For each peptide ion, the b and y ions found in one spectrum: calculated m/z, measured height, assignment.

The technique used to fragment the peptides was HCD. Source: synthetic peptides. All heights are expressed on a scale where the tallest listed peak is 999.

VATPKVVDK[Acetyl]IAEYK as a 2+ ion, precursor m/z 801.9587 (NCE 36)
147.113 : 609 = y1
171.113 : 769 = b2
272.160 : 190 = b3
310.176 : 999 = y2
439.219 : 160 = y3
490.792 : 40 = b9++
497.308 : 30 = b5
510.256 : 420 = y4
547.334 : 30 = b10++
596.377 : 110 = b6
617.856 : 130 = y10++
623.340 : 140 = y5
666.382 : 390 = y11++
695.445 : 50 = b7
716.906 : 40 = y12++
793.445 : 340 = y6
810.472 : 160 = b8
908.472 : 290 = y7
980.578 : 240 = b9
1007.541 : 589 = y8
1106.609 : 509 = y9
1234.704 : 170 = y10
1331.757 : 280 = y11

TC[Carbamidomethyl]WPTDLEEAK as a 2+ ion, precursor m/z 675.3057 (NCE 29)
147.113 : 60 = y1
218.150 : 50 = y2
262.086 : 769 = b2
347.193 : 40 = y3
448.165 : 90 = b3
451.727 : 50 = y8++
476.235 : 50 = y4
544.767 : 100 = y9++
589.319 : 50 = y5
624.782 : 30 = y10++
704.346 : 50 = y6
805.394 : 70 = y7
902.447 : 999 = y8
1088.526 : 500 = y9

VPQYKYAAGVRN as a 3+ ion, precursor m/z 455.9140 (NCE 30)
133.061 : 20 = y1
197.128 : 102 = b2
258.648 : 41 = y5++
289.162 : 61 = y2
325.187 : 41 = b3
375.698 : 41 = y7++
388.230 : 82 = y3
439.746 : 102 = y8++
445.252 : 673 = y4
488.250 : 20 = b4
516.289 : 755 = y5
521.277 : 265 = y9++
585.307 : 265 = y10++
587.326 : 591 = y6
633.833 : 999 = y11++
750.389 : 428 = y7
850.446 : 20 = b7
878.484 : 163 = y8
1041.548 : 163 = y9

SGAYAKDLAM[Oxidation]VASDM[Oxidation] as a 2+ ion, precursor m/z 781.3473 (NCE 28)
145.061 : 50 = b2
166.053 : 999 = y1
216.098 : 120 = b3
281.080 : 789 = y2
368.112 : 999 = y3
379.161 : 100 = b4
439.149 : 569 = y4
439.224 : 40 = b9++
450.198 : 140 = b5
512.742 : 539 = b10++
538.218 : 220 = y5
562.276 : 230 = b11++
578.293 : 60 = b6
597.795 : 70 = b12++
641.311 : 40 = b13++
673.802 : 20 = y12++
685.253 : 90 = y6
693.320 : 140 = b7
698.824 : 40 = b14++
756.290 : 100 = y7
806.404 : 240 = b8
877.441 : 330 = b9
1024.477 : 440 = b10
1112.496 : 100 = y10
1123.545 : 430 = b11
1183.533 : 90 = y11
1194.582 : 599 = b12
1281.614 : 180 = b13
1396.641 : 160 = b14

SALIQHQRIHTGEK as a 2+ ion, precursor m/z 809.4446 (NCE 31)
147.113 : 100 = y1
159.076 : 120 = b2
272.160 : 869 = b3
333.177 : 360 = y3
385.245 : 270 = b4
434.225 : 729 = y4
553.297 : 230 = y9++
571.283 : 480 = y5
592.836 : 300 = b10++
617.326 : 250 = y10++
643.360 : 180 = b11++
650.362 : 140 = b6
671.871 : 270 = b12++
673.868 : 370 = y11++
684.367 : 130 = y6
730.410 : 380 = y12++
736.392 : 999 = b13++
765.929 : 80 = y13++
778.421 : 150 = b7
840.469 : 330 = y7
934.522 : 290 = b8
968.527 : 420 = y8
1047.606 : 350 = b9
1105.586 : 629 = y9
1184.665 : 529 = b10
1233.645 : 509 = y10
1285.712 : 100 = b11
1346.729 : 150 = y11

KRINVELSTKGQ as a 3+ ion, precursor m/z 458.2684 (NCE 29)
147.076 : 100 = y1
204.098 : 90 = y2
256.669 : 50 = b4++
260.640 : 80 = y5++
285.203 : 30 = b2
306.203 : 220 = b5++
317.182 : 200 = y6++
332.193 : 230 = y3
370.724 : 639 = b6++
398.287 : 20 = b3
427.266 : 270 = b7++
433.241 : 310 = y4
470.782 : 40 = b8++
512.330 : 150 = b4
520.273 : 999 = y5
585.354 : 20 = b10++
611.399 : 130 = b5
613.864 : 50 = b11++
622.852 : 40 = y11++
633.357 : 559 = y6
740.441 : 240 = b6
762.399 : 100 = y7
853.525 : 30 = b7

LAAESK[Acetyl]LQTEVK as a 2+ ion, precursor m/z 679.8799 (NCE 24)
147.113 : 270 = y1
185.128 : 599 = b2
246.181 : 210 = y2
256.166 : 350 = b3
375.224 : 130 = y3
385.208 : 270 = b4
472.240 : 80 = b5
476.271 : 430 = y4
487.779 : 200 = y8++
552.301 : 120 = y9++
587.819 : 889 = y10++
604.330 : 420 = y5
623.338 : 220 = y11++
642.346 : 180 = b6
717.414 : 549 = y6
755.430 : 150 = b7
883.488 : 130 = b8
887.520 : 340 = y7
974.552 : 999 = y8
984.536 : 50 = b9
1103.594 : 509 = y9
1113.579 : 70 = b10
1174.631 : 679 = y10
1212.647 : 140 = b11
1245.668 : 130 = y11

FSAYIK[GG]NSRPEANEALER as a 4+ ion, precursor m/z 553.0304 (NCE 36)
175.119 : 559 = y1
209.126 : 80 = y3++
235.108 : 370 = b2
304.162 : 440 = y2
306.145 : 140 = b3
417.246 : 999 = y3
469.208 : 130 = b4
488.283 : 779 = y4
514.754 : 40 = y9++
582.292 : 80 = b5
591.307 : 40 = b9++
592.805 : 50 = y10++
617.325 : 270 = y5
636.321 : 180 = y11++
693.342 : 589 = y12++
731.368 : 110 = y6
796.894 : 80 = b13++
802.405 : 80 = y7
814.411 : 559 = y13++
870.953 : 240 = y14++
952.485 : 60 = y15++
953.476 : 50 = b16++
1028.501 : 150 = y9
1181.606 : 50 = b9

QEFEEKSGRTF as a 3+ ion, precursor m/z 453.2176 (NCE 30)
166.086 : 70 = y1
258.108 : 30 = b2
267.134 : 30 = y2
284.148 : 40 = y5++
348.195 : 140 = y6++
412.717 : 250 = y7++
423.235 : 30 = y3
477.238 : 290 = y8++
480.257 : 280 = y4
550.772 : 629 = y9++
567.289 : 999 = y5
615.293 : 100 = y10++
695.383 : 190 = y6
824.426 : 110 = y7
953.469 : 30 = y8

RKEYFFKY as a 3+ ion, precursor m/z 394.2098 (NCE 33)
143.105 : 30 = b2++
182.081 : 999 = y1
207.627 : 160 = b3++
285.203 : 420 = b2
289.158 : 130 = b4++
302.660 : 40 = y4++
310.176 : 709 = y2
362.692 : 120 = b5++
414.246 : 549 = b3
436.227 : 50 = b6++
457.245 : 260 = y3
500.274 : 90 = b7++
577.309 : 330 = b4
604.313 : 140 = y4
724.378 : 490 = b5
871.446 : 280 = b6

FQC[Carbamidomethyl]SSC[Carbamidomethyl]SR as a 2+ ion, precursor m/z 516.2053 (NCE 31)
175.119 : 20 = y1
262.151 : 30 = y2
276.134 : 240 = b2
378.642 : 20 = y6++
422.182 : 50 = y3
436.165 : 30 = b3
442.671 : 20 = y7++
509.214 : 110 = y4
596.246 : 290 = y5
756.276 : 999 = y6
884.335 : 50 = y7